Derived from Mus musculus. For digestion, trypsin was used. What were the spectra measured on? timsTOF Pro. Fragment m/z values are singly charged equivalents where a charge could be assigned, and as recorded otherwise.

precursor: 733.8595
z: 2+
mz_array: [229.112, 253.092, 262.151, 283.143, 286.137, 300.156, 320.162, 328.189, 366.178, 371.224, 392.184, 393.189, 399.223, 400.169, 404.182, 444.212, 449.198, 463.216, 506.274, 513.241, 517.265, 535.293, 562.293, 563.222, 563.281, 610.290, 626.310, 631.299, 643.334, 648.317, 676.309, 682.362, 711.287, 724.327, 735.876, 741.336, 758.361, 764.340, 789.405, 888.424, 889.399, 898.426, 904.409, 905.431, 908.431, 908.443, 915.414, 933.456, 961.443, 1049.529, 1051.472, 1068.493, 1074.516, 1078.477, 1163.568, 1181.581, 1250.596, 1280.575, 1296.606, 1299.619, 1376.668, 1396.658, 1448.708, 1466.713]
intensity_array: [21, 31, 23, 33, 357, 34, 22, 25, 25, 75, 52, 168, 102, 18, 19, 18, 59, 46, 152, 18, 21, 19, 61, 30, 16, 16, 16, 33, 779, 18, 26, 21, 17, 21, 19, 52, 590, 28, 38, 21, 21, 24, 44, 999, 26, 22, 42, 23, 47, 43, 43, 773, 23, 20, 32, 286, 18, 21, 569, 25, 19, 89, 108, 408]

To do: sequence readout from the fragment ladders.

Precursor: m/z 733.8595; charge: 2+; neutral mass: 1465.704 Da.

The y ions, taken from the C-terminus, build up from water plus a proton (19.018):
y2 262.151: +243.133 = a gap, perhaps D + K, or R + S
y3 393.189: +131.038 = M
y4 506.274: +113.085 = L/I
y5 643.334: +137.060 = H
y6 758.361: +115.027 = D
y7 905.431: +147.070 = F
y8 1068.493: +163.062 = Y
y9 1181.581: +113.088 = L/I
y10 1296.606: +115.025 = D
Difference between MH+ and the last y ion: 170.11 = a gap, perhaps A + V, or G + L/I

Take a proton (1.007) as the start and read the b series from the N-terminus:
b? 286.137: +285.130 = a gap, perhaps E + R, or V + W
b? 399.223: +113.086 = L/I
b? 562.293: +163.070 = Y
b? 961.443: +399.150 = an open gap
b? 1074.516: +113.073 = L/I
(MH+ - H2O) less the final b ion: 374.19 = an open gap

From these steps alone: <gap 170.11>DLYFDHLM<gap 243.133>. L = Leu or Ile.

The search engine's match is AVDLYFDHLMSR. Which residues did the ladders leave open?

170.11: AV, 170.106 by calculation
243.133: SR, 243.133 by calculation
Peptide mass: 1465.702 Da (calculated).

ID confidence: confident, 99%
Marked peaks:
| m/z | ion |
|---|---|
| 253.092 | DH internal |
| 262.151 | y2 |
| 286.137 | b3 |
| 328.189 | VDL internal |
| 366.178 | DHL internal |
| 392.184 | DLY internal |
| 393.189 | y3 |
| 399.223 | b4 |
| 444.212 | y7-H2O++ |
| 506.274 | y4 |
| 562.293 | b5 |
| 563.222 | YFDH internal |
| 626.310 | y5-NH3 |
| 643.334 | y5 |
| 741.336 | y6-NH3 |
| 758.361 | y6 |
| 905.431 | y7 |
| 961.443 | b8 |
| 1051.472 | y8-NH3 |
| 1068.493 | y8 |
| 1074.516 | b9 |
| 1163.568 | y9-H2O |
| 1181.581 | y9 |
| 1296.606 | y10 |
| 1466.713 | prec |